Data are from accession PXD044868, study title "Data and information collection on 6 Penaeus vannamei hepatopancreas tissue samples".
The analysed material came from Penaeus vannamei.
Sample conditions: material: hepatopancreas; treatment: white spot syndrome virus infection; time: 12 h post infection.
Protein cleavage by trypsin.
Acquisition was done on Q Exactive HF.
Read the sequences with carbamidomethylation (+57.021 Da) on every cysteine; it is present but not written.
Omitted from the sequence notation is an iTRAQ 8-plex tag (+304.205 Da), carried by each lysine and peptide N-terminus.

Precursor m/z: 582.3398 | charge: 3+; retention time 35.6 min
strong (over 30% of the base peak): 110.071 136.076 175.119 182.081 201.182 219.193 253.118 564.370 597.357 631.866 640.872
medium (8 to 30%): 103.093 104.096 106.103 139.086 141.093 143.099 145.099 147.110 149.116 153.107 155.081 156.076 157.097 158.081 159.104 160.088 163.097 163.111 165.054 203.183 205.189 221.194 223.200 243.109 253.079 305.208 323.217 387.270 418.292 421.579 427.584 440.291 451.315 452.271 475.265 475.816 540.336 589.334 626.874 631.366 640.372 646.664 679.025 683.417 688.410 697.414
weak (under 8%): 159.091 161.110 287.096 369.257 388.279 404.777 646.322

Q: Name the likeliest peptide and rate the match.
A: KAAAENSLVAY
Certainty: 99%
Other candidates: -

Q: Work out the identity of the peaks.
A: 640.872: b7++ | 631.866: b7-H2O++ | 182.081: y1+ | 136.076: immonium Y | 597.357: b6++ | 253.118: y2+ | 688.410: b8-H2O++ | 540.336: b5++ | 697.414: b8++ | 475.816: b4++ | 404.777: b2++ | 369.257: b1++

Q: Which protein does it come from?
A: 14-3-3 protein epsilon (C7M84_020788, A0A3R7LQ50), residues 350 to 360; number of other genes with the same peptide: 2.

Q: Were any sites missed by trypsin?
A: No cut occurred after K1, so the count is 1.

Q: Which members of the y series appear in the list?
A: y1 and y2.

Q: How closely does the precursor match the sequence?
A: Calc. m/z 582.3400, error -0.3 ppm.